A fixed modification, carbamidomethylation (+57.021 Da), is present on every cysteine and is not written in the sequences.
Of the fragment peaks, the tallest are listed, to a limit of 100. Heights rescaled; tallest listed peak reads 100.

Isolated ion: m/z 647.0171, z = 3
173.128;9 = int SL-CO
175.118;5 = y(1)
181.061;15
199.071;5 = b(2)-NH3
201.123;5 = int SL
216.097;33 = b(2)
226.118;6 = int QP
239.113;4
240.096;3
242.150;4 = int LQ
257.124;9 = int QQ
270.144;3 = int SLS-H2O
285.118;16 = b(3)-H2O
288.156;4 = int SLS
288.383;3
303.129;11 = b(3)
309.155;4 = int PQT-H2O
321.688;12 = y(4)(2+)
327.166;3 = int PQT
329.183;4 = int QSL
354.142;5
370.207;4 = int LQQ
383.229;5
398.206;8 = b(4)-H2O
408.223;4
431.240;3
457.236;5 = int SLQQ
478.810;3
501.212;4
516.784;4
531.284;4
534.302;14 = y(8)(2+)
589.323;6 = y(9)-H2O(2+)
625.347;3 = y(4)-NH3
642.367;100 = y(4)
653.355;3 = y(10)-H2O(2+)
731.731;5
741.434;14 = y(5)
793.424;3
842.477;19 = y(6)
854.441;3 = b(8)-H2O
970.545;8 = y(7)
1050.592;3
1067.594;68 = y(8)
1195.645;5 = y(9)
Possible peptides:
1. SQSLSLQQPQTVPQK(gg)R (high, 99%)
Elemental formula: C81H139N27O28 | Monoisotopic mass: 1938.0283 Da | Share of listed intensity explained: 86% | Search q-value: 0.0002 | Source protein: Tripartite motif-containing protein 30A (Trim30a, P15533) | Residues: 258-273 | Observed mass: 1938.029 Da | Order not fixed by the main ion series: S1-Q2, L4-Q7, P13-K15

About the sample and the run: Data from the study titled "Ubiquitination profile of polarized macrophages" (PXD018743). The sample was taken from Mus musculus. Experimental condition: material: macrophages; treatment: interleukin-4; extract: K-ε-GG ubiquitin remnant peptide enrichment. The sample was digested using trypsin. The instrument in this experiment was Q Exactive; ions were fragmented by HCD.